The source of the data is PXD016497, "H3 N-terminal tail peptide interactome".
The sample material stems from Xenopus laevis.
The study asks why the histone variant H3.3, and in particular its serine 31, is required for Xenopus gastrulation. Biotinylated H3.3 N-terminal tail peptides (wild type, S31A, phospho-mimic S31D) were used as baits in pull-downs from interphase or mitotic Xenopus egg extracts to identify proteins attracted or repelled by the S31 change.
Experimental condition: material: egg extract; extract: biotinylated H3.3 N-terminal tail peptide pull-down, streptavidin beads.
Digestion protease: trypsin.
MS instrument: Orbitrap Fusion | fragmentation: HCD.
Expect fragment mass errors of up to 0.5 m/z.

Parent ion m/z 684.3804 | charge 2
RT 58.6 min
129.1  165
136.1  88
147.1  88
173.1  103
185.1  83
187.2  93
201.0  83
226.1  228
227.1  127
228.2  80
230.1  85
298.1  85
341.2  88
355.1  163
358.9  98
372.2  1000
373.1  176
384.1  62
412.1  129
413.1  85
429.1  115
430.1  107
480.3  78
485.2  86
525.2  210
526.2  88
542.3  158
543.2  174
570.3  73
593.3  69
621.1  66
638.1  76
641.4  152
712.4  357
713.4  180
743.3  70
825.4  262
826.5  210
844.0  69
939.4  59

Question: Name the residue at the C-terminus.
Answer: The residue is lysine (K).

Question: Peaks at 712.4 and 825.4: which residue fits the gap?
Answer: The gap amounts to 113.0; the matching residue is leucine or isoleucine (L/I) at residue mass 113.1.

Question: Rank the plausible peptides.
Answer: EADNLIAVGIPQK
Match confidence: secure, 99%

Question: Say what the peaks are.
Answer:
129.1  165 [y1-H2O]
136.1  88 [unknown]
147.1  88 [y1]
173.1  103 [a2]
185.1  83 [unknown]
187.2  93 [unknown]
201.0  83 [b2]
226.1  228 [unknown]
227.1  127 [unknown]
228.2  80 [unknown]
230.1  85 [unknown]
298.1  85 [b3-H2O]
341.2  88 [unknown]
355.1  163 [y3-NH3]
358.9  98 [unknown]
372.2  1000 [y3]
373.1  176 [y3 13C]
384.1  62 [unknown]
412.1  129 [b4-H2O]
413.1  85 [unknown]
429.1  115 [unknown]
430.1  107 [b4]
480.3  78 [unknown]
485.2  86 [y4]
525.2  210 [b5-H2O]
526.2  88 [unknown]
542.3  158 [y5]
543.2  174 [b5]
570.3  73 [unknown]
593.3  69 [unknown]
621.1  66 [unknown]
638.1  76 [unknown]
641.4  152 [y6]
712.4  357 [y7]
713.4  180 [y7 13C]
743.3  70 [unknown]
825.4  262 [y8]
826.5  210 [unknown]
844.0  69 [unknown]
939.4  59 [unknown]

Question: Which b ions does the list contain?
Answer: b2, b4 and b5.

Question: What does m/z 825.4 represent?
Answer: The identity of the m/z 825.4 peak is y8: the last 8 residues (IAVGIPQK), charge 1+.